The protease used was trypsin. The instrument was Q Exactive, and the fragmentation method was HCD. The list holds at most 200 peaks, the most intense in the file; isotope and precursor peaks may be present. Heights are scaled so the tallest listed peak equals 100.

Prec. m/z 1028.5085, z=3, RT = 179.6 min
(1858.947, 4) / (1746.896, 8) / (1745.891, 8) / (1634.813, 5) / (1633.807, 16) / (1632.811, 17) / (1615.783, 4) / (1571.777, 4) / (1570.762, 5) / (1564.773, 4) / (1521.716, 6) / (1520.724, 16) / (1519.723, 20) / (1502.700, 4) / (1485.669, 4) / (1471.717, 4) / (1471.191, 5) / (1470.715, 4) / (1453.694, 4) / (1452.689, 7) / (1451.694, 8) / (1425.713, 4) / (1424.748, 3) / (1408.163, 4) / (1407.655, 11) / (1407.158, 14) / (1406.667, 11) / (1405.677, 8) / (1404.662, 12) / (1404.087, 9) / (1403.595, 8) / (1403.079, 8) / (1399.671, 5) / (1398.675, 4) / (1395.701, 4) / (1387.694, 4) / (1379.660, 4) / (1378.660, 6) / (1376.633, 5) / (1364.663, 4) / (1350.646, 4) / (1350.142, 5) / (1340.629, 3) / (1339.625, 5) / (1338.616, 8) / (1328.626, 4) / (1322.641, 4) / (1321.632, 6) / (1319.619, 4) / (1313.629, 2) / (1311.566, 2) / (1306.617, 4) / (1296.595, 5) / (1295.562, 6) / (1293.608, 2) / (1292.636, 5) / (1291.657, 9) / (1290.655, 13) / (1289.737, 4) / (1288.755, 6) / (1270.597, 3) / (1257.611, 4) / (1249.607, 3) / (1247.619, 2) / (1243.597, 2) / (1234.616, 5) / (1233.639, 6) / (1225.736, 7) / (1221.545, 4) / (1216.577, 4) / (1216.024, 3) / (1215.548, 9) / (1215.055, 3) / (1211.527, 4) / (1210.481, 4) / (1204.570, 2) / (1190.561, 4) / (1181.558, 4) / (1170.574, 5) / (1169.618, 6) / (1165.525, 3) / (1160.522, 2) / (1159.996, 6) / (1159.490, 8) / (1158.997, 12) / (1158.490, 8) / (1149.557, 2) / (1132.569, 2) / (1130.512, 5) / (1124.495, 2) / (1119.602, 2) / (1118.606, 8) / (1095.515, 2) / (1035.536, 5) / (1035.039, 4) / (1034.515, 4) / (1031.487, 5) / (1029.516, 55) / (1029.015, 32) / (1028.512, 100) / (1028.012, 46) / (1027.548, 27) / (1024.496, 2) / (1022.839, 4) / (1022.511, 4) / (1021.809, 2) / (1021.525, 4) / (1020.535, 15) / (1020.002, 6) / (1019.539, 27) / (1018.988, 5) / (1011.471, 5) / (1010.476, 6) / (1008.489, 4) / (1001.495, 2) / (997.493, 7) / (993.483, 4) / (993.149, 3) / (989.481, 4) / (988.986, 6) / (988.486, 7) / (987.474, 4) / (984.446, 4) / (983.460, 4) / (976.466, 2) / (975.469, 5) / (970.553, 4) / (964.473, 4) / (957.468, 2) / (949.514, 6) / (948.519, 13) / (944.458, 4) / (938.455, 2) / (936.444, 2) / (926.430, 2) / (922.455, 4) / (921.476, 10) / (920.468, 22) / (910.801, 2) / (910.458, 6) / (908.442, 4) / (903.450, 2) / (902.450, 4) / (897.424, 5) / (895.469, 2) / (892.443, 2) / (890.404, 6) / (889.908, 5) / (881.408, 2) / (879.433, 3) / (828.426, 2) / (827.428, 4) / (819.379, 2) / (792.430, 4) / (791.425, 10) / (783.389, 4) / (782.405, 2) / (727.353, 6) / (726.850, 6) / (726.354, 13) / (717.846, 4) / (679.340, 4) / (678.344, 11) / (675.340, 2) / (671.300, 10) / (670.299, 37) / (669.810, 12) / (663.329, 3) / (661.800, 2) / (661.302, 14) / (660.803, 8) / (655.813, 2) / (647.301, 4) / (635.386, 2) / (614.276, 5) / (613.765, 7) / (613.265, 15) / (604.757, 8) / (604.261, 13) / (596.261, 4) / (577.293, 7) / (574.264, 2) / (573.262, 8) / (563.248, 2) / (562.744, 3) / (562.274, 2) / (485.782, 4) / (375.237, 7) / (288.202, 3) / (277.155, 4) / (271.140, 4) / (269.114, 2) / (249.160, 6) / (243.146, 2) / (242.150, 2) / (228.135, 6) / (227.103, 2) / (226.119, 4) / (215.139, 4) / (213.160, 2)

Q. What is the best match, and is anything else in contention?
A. {"TGHAM[Oxidation]GVPENNTLIIDNGDVVELTSDSIR": "probable"}

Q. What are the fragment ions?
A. 215.139 = internal TL; 227.103 = internal PE; 288.202 = y2; 375.237 = y3; 562.744 = b11²⁺; 563.248 = b11²⁺+i; 577.293 = y5; 604.261 = b12-H2O²⁺; 604.757 = b12-H2O²⁺+i; 613.265 = b12²⁺; 613.765 = b12²⁺+i; 660.803 = b13-H2O²⁺; 661.302 = b13-NH3²⁺; 661.800 = b13-NH3²⁺+i; 669.810 = b13²⁺; 670.299 = b7; 671.300 = b7+i; 678.344 = y6; 717.846 = b14-NH3²⁺; 726.354 = b14²⁺; 726.850 = b14²⁺+i; 727.353 = b14²⁺+2i; 791.425 = y7; 792.430 = y7+i; 897.424 = b17²⁺; 902.450 = y8-H2O; 903.450 = y8-H2O+i; 920.468 = y8; 921.476 = y8+i; 983.460 = b19²⁺; 1019.539 = y9; 1020.535 = y9+i; 1022.511 = precursor-H2O³⁺; 1022.839 = precursor-H2O³⁺+i; 1028.512 = precursor³⁺; 1118.606 = y10; 1119.602 = y10+i; 1124.495 = b11; 1233.639 = y11; 1290.655 = y12; 1291.657 = y12+i; 1338.616 = b13; 1339.625 = b13+i; 1340.629 = b13+2i; 1387.694 = b14-CH4SO; 1398.675 = b27²⁺; 1451.694 = b14; 1452.689 = b14+i; 1453.694 = b14+2i; 1502.700 = y14-NH3; 1519.723 = y14; 1520.724 = y14+i; 1521.716 = y14+2i; 1564.773 = b15; 1615.783 = y15-NH3; 1632.811 = y15; 1633.807 = y15+i; 1634.813 = y15+2i; 1745.891 = y16; 1746.896 = y16+i

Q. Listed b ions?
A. b7, b11, b12, b13, b14, b15, b17, b19 and b27.